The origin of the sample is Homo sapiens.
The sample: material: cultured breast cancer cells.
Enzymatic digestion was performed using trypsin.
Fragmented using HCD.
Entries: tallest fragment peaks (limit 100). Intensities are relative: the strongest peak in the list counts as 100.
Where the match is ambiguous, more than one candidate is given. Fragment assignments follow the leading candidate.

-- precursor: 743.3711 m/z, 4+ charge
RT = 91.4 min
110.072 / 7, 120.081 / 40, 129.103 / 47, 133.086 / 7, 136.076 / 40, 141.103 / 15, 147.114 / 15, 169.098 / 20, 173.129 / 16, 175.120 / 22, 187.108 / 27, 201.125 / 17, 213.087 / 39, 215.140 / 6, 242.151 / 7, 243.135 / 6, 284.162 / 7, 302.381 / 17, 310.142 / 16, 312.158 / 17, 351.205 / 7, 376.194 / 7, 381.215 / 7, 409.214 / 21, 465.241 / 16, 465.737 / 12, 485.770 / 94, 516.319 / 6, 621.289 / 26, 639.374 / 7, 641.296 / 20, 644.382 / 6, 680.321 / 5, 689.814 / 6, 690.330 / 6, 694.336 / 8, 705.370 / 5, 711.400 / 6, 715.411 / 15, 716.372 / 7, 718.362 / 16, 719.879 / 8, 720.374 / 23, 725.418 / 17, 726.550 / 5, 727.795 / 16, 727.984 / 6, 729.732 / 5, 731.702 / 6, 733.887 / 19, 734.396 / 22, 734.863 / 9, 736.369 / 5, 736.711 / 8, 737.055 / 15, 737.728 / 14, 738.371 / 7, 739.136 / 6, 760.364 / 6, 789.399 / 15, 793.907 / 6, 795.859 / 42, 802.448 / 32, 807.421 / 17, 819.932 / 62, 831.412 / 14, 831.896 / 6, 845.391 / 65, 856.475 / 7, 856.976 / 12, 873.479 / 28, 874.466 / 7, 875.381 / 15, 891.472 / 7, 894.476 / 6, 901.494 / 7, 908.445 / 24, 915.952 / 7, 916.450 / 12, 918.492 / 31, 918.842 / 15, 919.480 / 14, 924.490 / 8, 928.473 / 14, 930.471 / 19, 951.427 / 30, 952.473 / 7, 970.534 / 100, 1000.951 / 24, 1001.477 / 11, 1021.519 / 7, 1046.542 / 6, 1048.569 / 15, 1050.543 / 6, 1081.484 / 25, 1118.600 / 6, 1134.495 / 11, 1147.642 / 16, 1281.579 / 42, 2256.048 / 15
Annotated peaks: 175.12: y1+ | 516.32: y4+ | 644.38: y5+ | 715.41: y6+ | 802.45: y7+ | 873.48: y8+ | 970.53: y9+ | 485.77: y9++ | 1134.50: b9+ | 1281.58: b10+ | 641.30: b10++ | 689.81: b11++ | 795.86: b13++ | 845.39: b14++ | 951.43: b16++ | 1000.95: b17++ | 2256.05: b20+ | 310.14: int. PPD | 312.16: int. PDV | 621.29: int. PPDVPD | 110.07: imm H | 120.08: imm F
Peptide matches:
1. IM[Oxidation]NHEDHLQFPPDVPDVPASAQDLIR (0.90)
PTMs: oxidation on M2 | Chemical formula: C130H200N36O42S | Mass error: +7.1 ppm | Matched intensity: 39% | Backbone bonds with an ion: 13 of 25 | Source protein: Serine/threonine-protein kinase MRCK gamma (CDC42BPG, Q6DT37) | Protein positions: 288-313 | Organism: Homo sapiens | Observed mass: 2969.455 Da